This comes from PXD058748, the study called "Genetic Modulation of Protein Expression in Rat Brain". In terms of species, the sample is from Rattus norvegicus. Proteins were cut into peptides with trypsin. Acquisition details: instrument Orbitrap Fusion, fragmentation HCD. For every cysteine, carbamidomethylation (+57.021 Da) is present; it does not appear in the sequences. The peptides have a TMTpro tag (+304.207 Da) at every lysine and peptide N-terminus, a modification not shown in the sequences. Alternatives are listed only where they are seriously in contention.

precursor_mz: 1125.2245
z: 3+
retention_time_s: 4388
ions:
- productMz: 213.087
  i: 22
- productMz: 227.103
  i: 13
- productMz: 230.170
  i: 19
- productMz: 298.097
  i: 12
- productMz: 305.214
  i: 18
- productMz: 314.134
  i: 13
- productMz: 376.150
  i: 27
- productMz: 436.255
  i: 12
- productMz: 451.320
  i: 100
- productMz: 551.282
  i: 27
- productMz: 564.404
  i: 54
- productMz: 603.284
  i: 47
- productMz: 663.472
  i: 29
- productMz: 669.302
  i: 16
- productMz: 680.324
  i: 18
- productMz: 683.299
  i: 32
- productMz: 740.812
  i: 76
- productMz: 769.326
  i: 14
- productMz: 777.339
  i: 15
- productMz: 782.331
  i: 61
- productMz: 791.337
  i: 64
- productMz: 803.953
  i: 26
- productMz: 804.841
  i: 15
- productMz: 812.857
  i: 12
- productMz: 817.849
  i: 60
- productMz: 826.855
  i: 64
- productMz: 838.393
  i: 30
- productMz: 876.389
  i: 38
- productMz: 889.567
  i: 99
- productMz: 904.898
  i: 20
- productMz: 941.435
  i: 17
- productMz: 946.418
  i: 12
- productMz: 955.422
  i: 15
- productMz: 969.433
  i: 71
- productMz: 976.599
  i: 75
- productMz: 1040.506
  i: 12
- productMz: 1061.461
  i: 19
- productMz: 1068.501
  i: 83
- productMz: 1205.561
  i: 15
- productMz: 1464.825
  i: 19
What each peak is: int PD = 213.087, int PE = 227.103, int HC = 298.097, intact tag = 305.214, int TPD = 314.134, int PDY = 376.150, b1 = 436.255, y1 = 451.320, b2 = 551.282, y2 = 564.404, b8(2+) = 603.284, y3 = 663.472, b3 = 680.324, b9(2+) = 683.299, b10(2+) = 740.812, b11-18(2+) = 782.331, b11(2+) = 791.337, b12-18(2+) = 817.849, b12(2+) = 826.855, b5 = 838.393, b13(2+) = 876.389, y5 = 889.567, b14(2+) = 904.898, a6 = 941.435, b15-18(2+) = 946.418, b15(2+) = 955.422, b6 = 969.433, y6 = 976.599, a7 = 1040.506, b17(2+) = 1061.461, b7 = 1068.501, b8 = 1205.561, y10 = 1464.825
Sequence: MDETGMVHCDTAVGTPDYISPEVLK
Match probability: 99%
Lower-ranked matches: -
Mods: only the fixed ones; Precursor error: -0.6 ppm; Taxon: Rattus norvegicus; Order not fixed by the main ion series: T4-G5, P16-D17, Y18-I19, P21-E22